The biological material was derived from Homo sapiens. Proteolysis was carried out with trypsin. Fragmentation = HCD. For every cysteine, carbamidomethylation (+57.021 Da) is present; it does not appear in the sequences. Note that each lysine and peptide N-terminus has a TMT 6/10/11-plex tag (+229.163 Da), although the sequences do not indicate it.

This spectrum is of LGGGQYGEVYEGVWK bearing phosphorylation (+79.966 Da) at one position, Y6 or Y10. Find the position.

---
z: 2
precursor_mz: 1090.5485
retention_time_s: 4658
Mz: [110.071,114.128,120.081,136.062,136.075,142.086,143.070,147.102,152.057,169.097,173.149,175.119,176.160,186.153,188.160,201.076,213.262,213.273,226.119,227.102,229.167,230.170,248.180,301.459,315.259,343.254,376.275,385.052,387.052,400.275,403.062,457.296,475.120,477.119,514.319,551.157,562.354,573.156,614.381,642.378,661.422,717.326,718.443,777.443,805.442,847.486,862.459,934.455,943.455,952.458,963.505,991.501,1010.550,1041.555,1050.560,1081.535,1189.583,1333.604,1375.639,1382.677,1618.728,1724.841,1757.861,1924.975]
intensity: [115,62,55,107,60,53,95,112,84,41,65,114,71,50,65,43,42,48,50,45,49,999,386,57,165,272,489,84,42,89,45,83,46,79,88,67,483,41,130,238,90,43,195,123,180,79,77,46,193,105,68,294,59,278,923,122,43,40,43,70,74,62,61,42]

Answer: Y10 (LGGGQYGEVY(ph)EGVWK). ion(s): b(6) at 805.442, b(7) at 862.459 and b(8) at 991.501 | fits: Y10 | does not fit: Y6.

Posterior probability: 99%
Peak annotations: 376.275 (y(1)), 562.354 (y(2)), 661.422 (y(3)), 718.443 (y(4)), 847.486 (y(5)), 1189.583 (y(7)), 1375.639 (y(9)), 343.254 (b(1)), 400.275 (b(2)), 457.296 (b(3)), 514.319 (b(4)), 642.378 (b(5)), 805.442 (b(6)), 862.459 (b(7)), 991.501 (b(8)), 1333.604 (b(10)), 1618.728 (b(13)), 315.259 (a(1)), 614.381 (a(5)), 777.443 (a(6)), 963.505 (a(8)), 1041.555 (prec-H3PO4²⁺), 1081.535 (prec-H2O²⁺), 136.075 (Y immonium), 230.170 (cleaved tag)